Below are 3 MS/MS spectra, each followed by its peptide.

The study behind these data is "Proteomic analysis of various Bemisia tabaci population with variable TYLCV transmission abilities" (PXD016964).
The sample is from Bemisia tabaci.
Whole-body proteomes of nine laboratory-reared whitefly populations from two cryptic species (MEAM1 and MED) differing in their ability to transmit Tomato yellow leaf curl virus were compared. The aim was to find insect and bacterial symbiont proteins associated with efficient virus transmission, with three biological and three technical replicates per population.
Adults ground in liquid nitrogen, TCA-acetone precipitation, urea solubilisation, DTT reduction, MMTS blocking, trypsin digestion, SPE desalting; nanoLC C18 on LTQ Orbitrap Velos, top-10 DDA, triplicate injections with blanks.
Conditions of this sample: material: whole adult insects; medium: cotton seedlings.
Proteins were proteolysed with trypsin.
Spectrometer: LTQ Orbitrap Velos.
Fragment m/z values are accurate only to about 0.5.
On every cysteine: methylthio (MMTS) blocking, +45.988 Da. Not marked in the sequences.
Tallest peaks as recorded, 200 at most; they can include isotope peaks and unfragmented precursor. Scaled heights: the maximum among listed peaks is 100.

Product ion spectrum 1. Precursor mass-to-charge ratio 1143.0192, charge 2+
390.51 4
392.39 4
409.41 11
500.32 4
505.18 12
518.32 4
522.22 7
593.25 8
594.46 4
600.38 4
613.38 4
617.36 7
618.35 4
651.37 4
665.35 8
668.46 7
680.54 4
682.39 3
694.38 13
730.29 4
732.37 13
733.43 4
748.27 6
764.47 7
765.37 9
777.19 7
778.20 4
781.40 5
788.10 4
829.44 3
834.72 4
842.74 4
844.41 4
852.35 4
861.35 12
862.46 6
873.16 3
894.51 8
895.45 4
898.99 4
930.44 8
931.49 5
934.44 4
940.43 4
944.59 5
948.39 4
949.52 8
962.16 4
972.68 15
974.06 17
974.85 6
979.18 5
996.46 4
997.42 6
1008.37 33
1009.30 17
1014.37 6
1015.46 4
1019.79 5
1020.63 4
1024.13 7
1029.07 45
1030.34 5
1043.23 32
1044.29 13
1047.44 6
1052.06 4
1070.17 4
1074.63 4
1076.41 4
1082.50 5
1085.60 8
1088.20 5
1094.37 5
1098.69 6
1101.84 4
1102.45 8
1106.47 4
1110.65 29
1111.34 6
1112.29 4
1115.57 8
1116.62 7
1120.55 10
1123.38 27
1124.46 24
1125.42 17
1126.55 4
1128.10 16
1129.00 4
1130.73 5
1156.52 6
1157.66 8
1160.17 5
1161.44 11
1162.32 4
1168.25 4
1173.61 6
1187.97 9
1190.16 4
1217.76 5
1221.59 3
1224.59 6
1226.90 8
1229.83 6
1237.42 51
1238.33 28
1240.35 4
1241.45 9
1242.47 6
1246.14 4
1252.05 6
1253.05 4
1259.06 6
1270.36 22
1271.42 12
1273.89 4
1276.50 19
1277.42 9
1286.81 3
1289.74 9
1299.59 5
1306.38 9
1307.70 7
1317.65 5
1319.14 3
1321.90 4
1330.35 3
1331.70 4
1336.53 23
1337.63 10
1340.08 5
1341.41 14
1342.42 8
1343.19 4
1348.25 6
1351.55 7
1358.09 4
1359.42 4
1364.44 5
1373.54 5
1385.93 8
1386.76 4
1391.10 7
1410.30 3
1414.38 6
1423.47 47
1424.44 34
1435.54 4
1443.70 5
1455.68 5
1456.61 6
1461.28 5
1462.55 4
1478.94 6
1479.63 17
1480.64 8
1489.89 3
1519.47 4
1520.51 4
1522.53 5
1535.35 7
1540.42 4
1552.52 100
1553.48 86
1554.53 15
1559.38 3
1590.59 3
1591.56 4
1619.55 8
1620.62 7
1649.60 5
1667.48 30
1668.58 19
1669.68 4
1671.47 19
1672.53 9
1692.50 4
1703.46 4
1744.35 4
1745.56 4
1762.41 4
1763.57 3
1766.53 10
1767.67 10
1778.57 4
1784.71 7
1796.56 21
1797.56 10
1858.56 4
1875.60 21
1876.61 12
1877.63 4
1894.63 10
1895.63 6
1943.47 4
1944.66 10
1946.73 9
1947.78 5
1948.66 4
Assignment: NILM(+15.99)EDPNANICEATALCLK via the M+1 peak
Reliability: 0.95
Modified residues: oxidation on M4
Matched intensity: 31%
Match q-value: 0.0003
Protein match: Saposin (BEMITA_LOCUS640, A0A9N9ZZJ1)
Matched peaks: 1552.52 y14, 1553.48 y14 M+1, 1029.07 y18++, 1043.23 y9, 1667.48 y15, 1270.36 y11, 1875.60 b17, 1796.56 y16, 1668.58 y15 M+1, 972.68 y17++, 1341.41 y12, 1044.29 y9 M+1, 694.38 y6, 1271.42 y11 M+1, 1876.61 b17 M+1, 1797.56 y16 M+1, 1241.45 b11, 765.37 y7, 1085.60 y19++, 593.25 y5, 1342.42 y12 M+1, 522.22 y4, 1014.37 b9, 1111.34 b10-NH3, 1242.47 b11 M+1, 1649.60 y15-H2O, 1112.29 b10-NH3 M+1, 1520.51 b13 M+1, 1778.57 y16-H2O, 1015.46 b9 M+1, 1519.47 b13

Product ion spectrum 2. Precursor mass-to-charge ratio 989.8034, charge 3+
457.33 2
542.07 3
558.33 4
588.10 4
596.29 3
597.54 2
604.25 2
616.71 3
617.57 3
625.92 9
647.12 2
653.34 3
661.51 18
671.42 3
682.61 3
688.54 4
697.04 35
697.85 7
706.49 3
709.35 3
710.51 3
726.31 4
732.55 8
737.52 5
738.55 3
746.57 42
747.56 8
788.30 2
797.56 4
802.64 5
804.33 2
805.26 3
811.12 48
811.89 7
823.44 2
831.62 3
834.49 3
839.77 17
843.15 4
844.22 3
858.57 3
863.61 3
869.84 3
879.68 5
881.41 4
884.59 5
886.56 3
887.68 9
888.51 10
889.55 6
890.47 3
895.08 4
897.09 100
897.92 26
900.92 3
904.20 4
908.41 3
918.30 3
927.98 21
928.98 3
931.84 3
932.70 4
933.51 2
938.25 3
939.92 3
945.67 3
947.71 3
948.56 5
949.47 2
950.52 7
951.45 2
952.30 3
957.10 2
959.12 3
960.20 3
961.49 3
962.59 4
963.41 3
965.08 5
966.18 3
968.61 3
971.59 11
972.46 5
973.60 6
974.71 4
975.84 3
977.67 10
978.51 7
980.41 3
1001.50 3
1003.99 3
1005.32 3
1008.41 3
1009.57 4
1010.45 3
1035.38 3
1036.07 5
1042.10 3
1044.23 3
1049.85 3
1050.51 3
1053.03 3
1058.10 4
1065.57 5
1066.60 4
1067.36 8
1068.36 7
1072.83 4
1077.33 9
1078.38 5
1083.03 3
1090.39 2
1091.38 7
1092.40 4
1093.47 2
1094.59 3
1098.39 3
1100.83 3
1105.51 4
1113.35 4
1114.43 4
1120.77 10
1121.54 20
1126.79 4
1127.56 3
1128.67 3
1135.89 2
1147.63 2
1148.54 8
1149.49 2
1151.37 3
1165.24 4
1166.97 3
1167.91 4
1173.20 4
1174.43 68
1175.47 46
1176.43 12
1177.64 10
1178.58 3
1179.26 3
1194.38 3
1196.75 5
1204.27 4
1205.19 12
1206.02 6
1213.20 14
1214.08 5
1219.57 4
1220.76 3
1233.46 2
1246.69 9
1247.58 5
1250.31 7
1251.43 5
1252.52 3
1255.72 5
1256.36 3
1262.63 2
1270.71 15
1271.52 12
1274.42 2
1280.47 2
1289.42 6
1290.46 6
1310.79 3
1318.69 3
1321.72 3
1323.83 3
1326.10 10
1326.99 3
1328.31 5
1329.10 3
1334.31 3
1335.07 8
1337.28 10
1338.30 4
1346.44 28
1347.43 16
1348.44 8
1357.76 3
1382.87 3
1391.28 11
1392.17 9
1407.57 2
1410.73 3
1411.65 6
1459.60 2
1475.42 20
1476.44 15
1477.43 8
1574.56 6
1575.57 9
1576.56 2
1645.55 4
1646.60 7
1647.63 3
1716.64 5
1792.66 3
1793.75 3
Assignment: GQLQDALSHYHAAVEGDPENYLTYFK via the M+1 peak
Reliability: 0.95
Modified residues: none
Matched intensity: 47%
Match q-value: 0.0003
Protein match: J domain-containing protein (BEMITA_LOCUS5341, A0A9P0A854)
Matched peaks: 897.09 b17++, 1174.43 y9, 811.12 b15++, 1175.47 y9 M+1, 746.57 b14++, 697.04 b13++, 1346.44 y11, 1475.42 y12, 661.51 b12++, 839.77 b16++, 1347.43 y11 M+1, 1476.44 y12 M+1, 1270.71 y22++, 1213.20 y21++, 1205.19 b22++, 1391.28 y24++, 1326.10 y23-NH3++ or y23-H2O++, 1120.77 y19++, 1337.28 b24++, 1246.69 b23-H2O++, 625.92 b11++, 887.68 b17-H2O++, 1077.33 y8 or y18++, 1335.07 y23++, 1148.54 b21++, 1067.36 b20++, 1574.56 y13, 1289.42 y10, 1716.64 y15, 1645.55 y14, 726.31 b7, 1113.35 b10, 1792.66 b17, 542.07 b5, 1793.75 b17 M+1

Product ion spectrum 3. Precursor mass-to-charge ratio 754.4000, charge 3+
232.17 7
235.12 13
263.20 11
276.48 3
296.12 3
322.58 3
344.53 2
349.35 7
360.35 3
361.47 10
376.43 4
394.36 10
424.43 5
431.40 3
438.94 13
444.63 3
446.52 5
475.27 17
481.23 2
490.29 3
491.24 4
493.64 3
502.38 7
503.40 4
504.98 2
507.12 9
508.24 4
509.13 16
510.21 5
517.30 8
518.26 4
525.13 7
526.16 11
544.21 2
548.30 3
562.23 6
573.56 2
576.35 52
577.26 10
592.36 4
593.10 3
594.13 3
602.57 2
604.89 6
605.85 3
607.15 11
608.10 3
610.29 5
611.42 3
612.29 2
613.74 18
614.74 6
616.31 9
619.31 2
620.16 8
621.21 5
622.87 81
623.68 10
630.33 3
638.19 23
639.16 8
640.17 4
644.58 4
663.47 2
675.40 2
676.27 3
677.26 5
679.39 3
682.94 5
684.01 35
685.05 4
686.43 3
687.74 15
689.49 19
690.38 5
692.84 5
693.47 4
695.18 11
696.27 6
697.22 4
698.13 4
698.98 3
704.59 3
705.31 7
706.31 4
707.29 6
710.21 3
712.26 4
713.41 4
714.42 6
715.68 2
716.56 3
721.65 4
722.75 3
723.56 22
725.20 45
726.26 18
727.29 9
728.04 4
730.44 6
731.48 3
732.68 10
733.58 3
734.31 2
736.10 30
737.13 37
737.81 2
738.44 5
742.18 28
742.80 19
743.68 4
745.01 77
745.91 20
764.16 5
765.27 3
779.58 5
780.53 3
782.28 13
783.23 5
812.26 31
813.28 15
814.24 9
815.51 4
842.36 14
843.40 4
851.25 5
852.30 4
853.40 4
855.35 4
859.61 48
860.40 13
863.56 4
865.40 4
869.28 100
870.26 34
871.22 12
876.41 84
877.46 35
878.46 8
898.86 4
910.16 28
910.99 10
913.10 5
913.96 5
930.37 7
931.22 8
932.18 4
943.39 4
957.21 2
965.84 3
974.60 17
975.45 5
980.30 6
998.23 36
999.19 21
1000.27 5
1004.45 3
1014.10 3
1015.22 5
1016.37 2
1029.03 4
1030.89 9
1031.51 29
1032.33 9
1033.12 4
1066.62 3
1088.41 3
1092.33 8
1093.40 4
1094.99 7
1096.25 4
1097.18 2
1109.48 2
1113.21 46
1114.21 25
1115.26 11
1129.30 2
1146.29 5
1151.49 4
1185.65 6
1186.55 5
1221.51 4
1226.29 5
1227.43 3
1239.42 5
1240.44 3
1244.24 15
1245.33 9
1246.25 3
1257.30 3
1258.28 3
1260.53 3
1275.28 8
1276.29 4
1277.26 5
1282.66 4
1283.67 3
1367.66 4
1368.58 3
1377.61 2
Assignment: QALETPDKPEFKPYVAGTIR via the M+1 peak
Reliability: 0.90
Also possible: Q(+0.98)ALETPDKPEFKPYVAGTIR (0.05)
Deamidation and a 13C precursor both add about 1 Da.
Modified residues: none
Matched intensity: 20%
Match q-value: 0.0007
Protein match: Tropomodulin (BEMITA_LOCUS13714, A0A9P0G526)
Matched peaks (first sequence): 876.41 y8, 576.35 y10++, 859.61 y15++, 684.01 b12-H2O++, 877.46 y8 M+1, 1031.51 y18++, 910.16 y16++, 689.49 y12++, 974.60 y17++, 438.94 y8++, 526.16 b5-NH3, 607.15 y16+++, 616.31 y6, 517.30 y5, 1109.48 b10